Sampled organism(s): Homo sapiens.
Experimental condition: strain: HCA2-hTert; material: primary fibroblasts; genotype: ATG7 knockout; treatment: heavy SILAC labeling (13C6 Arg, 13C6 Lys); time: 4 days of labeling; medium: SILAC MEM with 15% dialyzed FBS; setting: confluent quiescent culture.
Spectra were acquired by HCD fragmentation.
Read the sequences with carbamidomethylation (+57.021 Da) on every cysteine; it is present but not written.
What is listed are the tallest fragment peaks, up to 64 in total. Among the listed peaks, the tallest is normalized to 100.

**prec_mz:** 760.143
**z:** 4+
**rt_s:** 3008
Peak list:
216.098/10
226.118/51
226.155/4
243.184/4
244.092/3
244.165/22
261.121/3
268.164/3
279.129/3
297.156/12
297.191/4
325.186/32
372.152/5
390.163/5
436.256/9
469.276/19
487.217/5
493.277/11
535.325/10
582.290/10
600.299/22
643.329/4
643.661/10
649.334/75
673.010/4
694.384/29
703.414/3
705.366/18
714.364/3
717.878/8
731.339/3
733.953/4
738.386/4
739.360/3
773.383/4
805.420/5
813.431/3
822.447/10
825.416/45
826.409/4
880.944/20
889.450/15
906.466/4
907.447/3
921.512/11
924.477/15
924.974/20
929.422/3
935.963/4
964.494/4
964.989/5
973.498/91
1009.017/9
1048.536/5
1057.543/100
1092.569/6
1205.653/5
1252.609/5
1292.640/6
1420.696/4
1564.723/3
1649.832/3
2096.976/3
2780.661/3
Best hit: SSSQPLPQVPAPAQSQTQFHVQPQPQPK
Chance of being right: 0.99
Modified residues: none; Formula: C134H209N39O42; Bond coverage: 17 of 27; Protein: Zyxin (ZYX, Q15942); Protein positions: 204-231; Taxon: Homo sapiens
Peaks accounted for: y2 244.165, y4 469.276, y6 694.384, y7 822.447, y8 921.512, y10 1205.653, y12^2 717.878, y14 1649.832, y15^2 889.450, y16^2 924.974, y17^2 973.498, y17^3 649.334, y18^2 1009.017, y18^3 673.010, y19^2 1057.543, y19^3 705.366, y20^3 738.386, y22^3 813.431, b4 390.163, b5 487.217, b6 600.299, b8 825.416, b9 924.477, b11 1092.569, y2-H2O 226.155, y7-NH3 805.420, y13-NH3^2 773.383, y15-NH3^2 880.944, y17-H2O^2 964.494, y17-NH3^2 964.989, y19-H2O^2 1048.536, b3-H2O 244.092, b4-H2O 372.152, b6-H2O 582.290, b9-H2O 906.466, b9-NH3 907.447, int(SQ) 216.098, int(QP) 226.118, int(VPA) 268.164, int(PAQ) 297.156, int(PQV) 325.186, int(QPLP) 436.256, int(PQVPA) 493.277, int(PLPQV) 535.325